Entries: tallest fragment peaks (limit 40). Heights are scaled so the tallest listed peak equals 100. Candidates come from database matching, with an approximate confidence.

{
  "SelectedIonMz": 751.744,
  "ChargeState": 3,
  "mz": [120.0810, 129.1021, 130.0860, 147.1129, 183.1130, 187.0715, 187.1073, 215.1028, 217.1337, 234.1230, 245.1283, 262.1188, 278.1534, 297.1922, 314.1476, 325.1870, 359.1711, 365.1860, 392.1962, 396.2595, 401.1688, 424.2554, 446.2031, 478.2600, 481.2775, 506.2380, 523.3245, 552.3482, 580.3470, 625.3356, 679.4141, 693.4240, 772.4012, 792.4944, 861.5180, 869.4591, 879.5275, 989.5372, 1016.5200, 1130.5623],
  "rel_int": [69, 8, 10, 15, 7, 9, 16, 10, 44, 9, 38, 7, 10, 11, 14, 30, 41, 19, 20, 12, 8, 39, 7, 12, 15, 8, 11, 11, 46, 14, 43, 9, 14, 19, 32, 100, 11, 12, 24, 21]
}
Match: VPAGVVGVISPFNFPFFLSMK, probability 0.99
Formula: C111H165N23O25S
Calculated monoisotopic mass: 2252.2068 Da
Source protein: Benzaldehyde dehydrogenase YfmT (yfmT, O06478)
Residues: 142-162
Order not shown by the fragments: V1-G4, P11-F12, F17-L18
Fragment annotation: 147.1129 (y(1)), 278.1534 (y(2)), 365.1860 (y(3)), 625.3356 (y(5)), 772.4012 (y(6)), 869.4591 (y(7)), 1016.5200 (y(8)), 1130.5623 (y(9)), 325.1870 (b(4)), 424.2554 (b(5)), 523.3245 (b(6)), 580.3470 (b(7)), 679.4141 (b(8)), 792.4944 (b(9)), 879.5275 (b(10)), 129.1021 (y(1)-H2O), 130.0860 (y(1)-NH3), 861.5180 (b(10)-H2O), 297.1922 (a(4)), 396.2595 (a(5)), 552.3482 (a(7)), 217.1337 (internal PF-CO), 234.1230 (internal FN-CO), 245.1283 (internal PF), 262.1188 (internal FN), 359.1711 (internal PFN), 392.1962 (internal FPF), 446.2031 (internal SPFN), 481.2775 (internal PAGVVG), 506.2380 (internal PFNF), 120.0810 (imm(F))

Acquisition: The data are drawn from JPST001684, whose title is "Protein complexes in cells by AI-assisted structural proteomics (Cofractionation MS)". Organism of origin: Bacillus subtilis subsp. subtilis str. 168. Experimental condition: strain: 168. Cleaved with trypsin. The instrument used was Q Exactive.